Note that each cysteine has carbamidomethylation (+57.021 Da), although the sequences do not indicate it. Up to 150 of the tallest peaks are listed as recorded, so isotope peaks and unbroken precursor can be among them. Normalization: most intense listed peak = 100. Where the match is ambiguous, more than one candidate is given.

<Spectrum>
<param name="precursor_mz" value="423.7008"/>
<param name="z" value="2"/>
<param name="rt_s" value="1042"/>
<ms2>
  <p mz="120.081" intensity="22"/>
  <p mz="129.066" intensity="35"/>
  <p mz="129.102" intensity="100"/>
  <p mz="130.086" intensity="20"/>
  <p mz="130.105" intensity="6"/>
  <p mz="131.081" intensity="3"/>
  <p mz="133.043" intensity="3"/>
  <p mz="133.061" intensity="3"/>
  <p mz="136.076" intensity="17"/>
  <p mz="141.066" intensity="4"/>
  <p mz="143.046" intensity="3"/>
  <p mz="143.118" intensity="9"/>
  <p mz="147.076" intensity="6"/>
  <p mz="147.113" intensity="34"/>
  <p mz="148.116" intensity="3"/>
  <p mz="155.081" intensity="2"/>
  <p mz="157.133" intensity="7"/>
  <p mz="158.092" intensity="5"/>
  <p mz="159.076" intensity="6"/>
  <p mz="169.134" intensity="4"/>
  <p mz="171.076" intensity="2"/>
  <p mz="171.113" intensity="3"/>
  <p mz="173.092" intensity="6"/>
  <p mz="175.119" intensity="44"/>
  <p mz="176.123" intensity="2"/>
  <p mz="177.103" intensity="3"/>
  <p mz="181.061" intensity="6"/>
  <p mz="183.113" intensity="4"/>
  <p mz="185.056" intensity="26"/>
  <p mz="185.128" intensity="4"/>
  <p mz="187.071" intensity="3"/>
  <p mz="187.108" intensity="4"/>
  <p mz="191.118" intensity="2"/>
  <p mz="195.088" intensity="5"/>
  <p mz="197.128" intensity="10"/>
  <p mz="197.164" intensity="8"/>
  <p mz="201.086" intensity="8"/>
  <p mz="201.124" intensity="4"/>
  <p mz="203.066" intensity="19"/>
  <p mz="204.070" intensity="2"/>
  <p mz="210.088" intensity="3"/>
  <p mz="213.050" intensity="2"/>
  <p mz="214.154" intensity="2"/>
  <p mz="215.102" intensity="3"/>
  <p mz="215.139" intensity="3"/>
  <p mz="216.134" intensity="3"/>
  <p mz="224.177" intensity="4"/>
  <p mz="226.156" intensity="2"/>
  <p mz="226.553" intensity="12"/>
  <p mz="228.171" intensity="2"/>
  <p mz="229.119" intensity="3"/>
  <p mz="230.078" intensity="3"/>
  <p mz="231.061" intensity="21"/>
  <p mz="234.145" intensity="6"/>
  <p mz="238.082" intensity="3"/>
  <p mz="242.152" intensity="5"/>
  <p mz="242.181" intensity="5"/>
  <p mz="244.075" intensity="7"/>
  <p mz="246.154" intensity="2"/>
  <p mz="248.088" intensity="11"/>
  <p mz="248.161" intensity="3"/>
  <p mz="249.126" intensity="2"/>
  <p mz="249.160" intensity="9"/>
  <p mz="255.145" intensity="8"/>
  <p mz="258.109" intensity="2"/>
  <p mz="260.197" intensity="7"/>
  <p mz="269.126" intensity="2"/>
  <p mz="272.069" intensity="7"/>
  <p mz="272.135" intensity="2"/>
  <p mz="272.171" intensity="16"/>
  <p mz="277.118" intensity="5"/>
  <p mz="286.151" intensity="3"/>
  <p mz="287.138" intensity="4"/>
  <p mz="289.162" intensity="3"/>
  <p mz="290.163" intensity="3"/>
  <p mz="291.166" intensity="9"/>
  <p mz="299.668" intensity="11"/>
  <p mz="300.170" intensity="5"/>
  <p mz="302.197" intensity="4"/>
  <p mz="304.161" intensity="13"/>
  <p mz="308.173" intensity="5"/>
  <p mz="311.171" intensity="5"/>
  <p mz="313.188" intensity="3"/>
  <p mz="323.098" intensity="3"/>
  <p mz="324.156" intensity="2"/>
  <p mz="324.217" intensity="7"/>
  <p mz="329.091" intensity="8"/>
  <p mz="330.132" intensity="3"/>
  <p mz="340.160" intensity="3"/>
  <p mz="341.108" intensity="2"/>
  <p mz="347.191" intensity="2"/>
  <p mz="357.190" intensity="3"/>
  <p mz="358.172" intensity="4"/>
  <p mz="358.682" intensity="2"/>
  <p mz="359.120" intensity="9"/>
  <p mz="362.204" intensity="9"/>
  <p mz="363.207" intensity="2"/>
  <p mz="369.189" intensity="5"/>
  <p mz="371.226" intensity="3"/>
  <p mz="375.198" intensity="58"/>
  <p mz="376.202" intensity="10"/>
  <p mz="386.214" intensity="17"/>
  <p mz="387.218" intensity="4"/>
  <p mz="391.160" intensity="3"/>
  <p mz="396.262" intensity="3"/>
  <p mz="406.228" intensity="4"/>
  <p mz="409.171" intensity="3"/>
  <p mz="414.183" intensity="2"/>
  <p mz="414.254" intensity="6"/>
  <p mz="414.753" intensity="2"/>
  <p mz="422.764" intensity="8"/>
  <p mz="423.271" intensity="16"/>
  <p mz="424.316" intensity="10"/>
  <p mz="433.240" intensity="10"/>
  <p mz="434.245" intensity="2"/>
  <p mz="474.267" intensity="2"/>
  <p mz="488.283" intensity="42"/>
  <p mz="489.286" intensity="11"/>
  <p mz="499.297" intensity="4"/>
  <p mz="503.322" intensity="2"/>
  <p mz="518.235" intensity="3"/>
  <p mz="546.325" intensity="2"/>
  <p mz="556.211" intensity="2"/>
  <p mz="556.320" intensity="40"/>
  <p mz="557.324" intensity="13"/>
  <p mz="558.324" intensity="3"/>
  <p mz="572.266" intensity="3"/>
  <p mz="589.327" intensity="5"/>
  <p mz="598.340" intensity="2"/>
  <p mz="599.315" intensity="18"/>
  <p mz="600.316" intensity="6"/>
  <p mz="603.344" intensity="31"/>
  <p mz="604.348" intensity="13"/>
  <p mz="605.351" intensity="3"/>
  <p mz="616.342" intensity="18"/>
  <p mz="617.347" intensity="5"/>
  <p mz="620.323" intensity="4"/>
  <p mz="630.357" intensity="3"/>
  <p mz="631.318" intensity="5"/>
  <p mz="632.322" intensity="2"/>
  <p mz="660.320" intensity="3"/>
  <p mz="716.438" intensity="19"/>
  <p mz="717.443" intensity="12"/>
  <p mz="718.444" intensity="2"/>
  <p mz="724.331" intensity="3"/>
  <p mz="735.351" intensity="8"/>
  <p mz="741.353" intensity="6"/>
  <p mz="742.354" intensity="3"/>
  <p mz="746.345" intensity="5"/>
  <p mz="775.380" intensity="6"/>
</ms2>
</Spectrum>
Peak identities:
158.09  y1-NH3
175.12  y1
176.12  y1 13C
203.07  a2
204.07  a2 13C
213.05  b2-H2O
231.06  b2
286.15  y2-H2O
287.14  y2-NH3
299.67  y5-H2O++
300.17  y5-H2O++ 13C
304.16  y2
313.19  int. QLA
341.11  b3-H2O
357.19  y3-H2O
358.17  y3-NH3
359.12  b3
375.20  y3
376.20  y3 13C
488.28  y4
489.29  y4 13C
599.32  y5-NH3
600.32  y5-NH3 13C
616.34  y5
617.35  y5 13C
Rank 1: DDQLAER
Probability correct: 98%
PTMs: none
Theoretical neutral mass: 845.3879 Da
Precursor mass error: -1.0 ppm
Matched intensity: 26%
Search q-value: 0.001
Protein's organism: Fervidobacterium pennivorans
Measured neutral mass: 845.387 Da
Peptide ends: one end was not made by the enzyme
Residues the ladder does not order: none

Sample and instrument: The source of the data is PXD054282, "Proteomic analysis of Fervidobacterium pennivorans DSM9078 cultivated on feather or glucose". Biological source: Fervidobacterium pennivorans DSM 9078. Conditions of this sample: strain: DSM 9078; genome: CP003260. The protease here was trypsin. The spectra were recorded on Orbitrap Exploris 480.